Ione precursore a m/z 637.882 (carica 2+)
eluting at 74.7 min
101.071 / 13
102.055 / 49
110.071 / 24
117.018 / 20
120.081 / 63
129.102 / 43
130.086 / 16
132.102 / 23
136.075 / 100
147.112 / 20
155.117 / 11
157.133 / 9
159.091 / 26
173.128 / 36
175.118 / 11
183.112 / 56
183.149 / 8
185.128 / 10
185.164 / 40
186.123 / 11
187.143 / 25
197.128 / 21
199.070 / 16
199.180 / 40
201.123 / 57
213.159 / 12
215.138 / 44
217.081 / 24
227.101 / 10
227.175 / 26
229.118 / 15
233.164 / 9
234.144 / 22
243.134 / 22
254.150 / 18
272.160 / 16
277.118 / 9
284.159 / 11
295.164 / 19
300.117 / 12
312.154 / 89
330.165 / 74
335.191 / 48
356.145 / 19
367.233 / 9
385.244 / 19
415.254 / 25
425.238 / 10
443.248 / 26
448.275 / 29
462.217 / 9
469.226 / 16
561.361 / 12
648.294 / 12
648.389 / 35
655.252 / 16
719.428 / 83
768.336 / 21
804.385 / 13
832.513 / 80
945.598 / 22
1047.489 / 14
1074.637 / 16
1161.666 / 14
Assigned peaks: 147.112 is y1, 234.144 is y2, 335.191 is y3, 448.275 is y4, 561.361 is y5, 648.389 is y6, 719.428 is y7, 832.513 is y8, 945.598 is y9, 1074.637 is y10, 1161.666 is y11, 201.123 is b2, 330.165 is b3, 443.248 is b4, 129.102 is y1-H2O, 130.086 is y1-NH3, 183.112 is b2-H2O, 312.154 is b3-H2O, 425.238 is b4-H2O, 173.128 is a2, 415.254 is a4, 157.133 is IA-CO internal, 185.128 is IA internal, 187.143 is LT-CO internal, 197.128 is LT-H2O internal, 199.070 is SE-H2O internal, 199.180 is II-CO internal, 215.138 is LT internal, 217.081 is SE internal, 227.175 is II internal, 243.134 is EI internal, 254.150 is IAS-H2O internal, 272.160 is IAS internal, 385.244 is IIAS internal, 102.055 is E immonium
Possible peptides:
- LSEIIASLLTSK - 99%
Calculated monoisotopic mass: 1273.7493 Da
Matched intensity: 67%
Cleavages seen: 11 of 11
Protein's organism: Drosophila melanogaster
Measured neutral mass: 1273.749 Da
Residues the ladder does not order: none

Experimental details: Organism(s): Drosophila melanogaster. Peptides were produced with trypsin as the protease. Precursors were fragmented using HCD; instrument: Q Exactive.